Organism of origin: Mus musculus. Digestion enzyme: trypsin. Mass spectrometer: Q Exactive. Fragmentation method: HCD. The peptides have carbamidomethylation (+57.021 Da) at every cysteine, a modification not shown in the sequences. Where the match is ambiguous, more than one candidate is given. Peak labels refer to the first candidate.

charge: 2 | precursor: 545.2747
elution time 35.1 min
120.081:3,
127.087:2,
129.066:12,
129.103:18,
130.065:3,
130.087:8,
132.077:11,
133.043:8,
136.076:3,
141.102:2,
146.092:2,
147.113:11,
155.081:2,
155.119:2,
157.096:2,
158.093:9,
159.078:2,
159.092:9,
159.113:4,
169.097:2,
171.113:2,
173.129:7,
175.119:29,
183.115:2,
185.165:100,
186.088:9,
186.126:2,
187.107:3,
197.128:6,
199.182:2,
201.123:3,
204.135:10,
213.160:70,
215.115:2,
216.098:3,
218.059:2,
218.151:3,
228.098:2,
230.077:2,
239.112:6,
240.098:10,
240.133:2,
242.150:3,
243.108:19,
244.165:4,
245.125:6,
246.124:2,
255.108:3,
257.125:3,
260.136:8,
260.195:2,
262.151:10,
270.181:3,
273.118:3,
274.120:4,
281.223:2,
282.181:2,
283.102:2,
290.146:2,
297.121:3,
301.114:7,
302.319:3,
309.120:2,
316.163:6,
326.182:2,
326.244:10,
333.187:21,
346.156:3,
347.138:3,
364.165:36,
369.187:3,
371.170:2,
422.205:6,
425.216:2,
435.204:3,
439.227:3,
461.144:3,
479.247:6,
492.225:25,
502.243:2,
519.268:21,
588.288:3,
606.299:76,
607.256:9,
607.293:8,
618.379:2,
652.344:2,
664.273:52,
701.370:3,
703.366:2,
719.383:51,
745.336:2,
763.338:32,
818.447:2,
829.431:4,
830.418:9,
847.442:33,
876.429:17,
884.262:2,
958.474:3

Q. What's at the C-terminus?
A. R = arginine.

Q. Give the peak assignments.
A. 158.09 [y1-NH3] | 159.09 [imm. W] | 175.12 [y1] | 215.12 [a3] | 243.11 [b3] | 245.13 [y2-NH3] | 262.15 [y2] | 316.16 [y3-NH3] | 333.19 [y3] | 371.17 [b4] | 479.25 [y8-H2O²⁺] | 502.24 [y4-NH3] | 519.27 [y4] | 588.29 [y5-H2O] | 606.30 [y5] | 701.37 [y6-H2O] | 719.38 [y6] | 829.43 [y7-H2O] | 830.42 [y7-NH3] | 847.44 [y7] | 958.47 [y8-NH3]

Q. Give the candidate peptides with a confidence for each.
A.
1. GGQQLSWASR - very strong

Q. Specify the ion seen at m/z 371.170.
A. What appears at m/z 371.170 is b4, namely the first 4 residues (GGQQ), charge 1+.

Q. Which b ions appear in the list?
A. b3 and b4.

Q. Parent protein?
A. Amine oxidase (Aoc1l3, Q6WIZ7), residues 137 to 146.

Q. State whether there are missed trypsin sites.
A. No, none.